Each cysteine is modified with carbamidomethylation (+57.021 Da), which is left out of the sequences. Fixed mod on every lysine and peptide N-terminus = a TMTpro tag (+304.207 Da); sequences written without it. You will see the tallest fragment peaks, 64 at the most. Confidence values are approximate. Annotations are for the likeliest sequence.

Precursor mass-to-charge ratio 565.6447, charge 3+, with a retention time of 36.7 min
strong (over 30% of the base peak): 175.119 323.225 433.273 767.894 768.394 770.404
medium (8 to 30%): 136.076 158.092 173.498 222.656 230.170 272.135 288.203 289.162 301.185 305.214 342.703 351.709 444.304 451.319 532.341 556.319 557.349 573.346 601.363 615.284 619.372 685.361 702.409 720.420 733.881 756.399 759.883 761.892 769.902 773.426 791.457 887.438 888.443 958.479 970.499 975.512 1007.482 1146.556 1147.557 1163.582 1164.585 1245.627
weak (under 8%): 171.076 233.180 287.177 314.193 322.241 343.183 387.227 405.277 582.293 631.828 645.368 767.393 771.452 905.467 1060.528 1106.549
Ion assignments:
175.119  y1+
444.304  y3+
222.656  y3++
573.346  y4+
287.177  y4++
773.426  y6+
975.512  y8+
1163.582  y10+
582.293  y10++
631.828  y11++
433.273  b1+
532.341  b2+
619.372  b3+
720.420  b4+
791.457  b5+
158.092  y1-NH3+
314.193  y2-NH3+
556.319  y4-NH3+
685.361  y5-NH3+
343.183  y5-NH3++
756.399  y6-NH3+
887.438  y7-NH3+
958.479  y8-NH3+
1146.556  y10-NH3+
1245.627  y11-NH3+
601.363  b3-H2O+
702.409  b4-H2O+
905.467  b6-NH3+
405.277  a1+
305.214  tag ion
1147.557  y10-NH3+ isotope
1164.585  y10+ isotope
Assignment: QVSTAMAEEIRR
Reliability: 0.99
Molecular formula: C64[13C]7H124N20[15N]2O23S; Bond coverage: 9 of 11; Protein: Mitofusin-2 (Mfn2, Q8R500); Observed mass: 1693.912 Da; Order not fixed by the main ion series: A7-E8, I10-R11

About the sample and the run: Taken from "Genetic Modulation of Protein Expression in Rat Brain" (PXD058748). organism=Rattus norvegicus. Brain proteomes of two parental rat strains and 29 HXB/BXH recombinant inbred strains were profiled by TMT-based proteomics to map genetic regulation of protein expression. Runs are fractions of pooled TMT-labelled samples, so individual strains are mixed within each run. Sample details: material: whole brain. Proteolysis: trypsin. Setup: Orbitrap Fusion, HCD.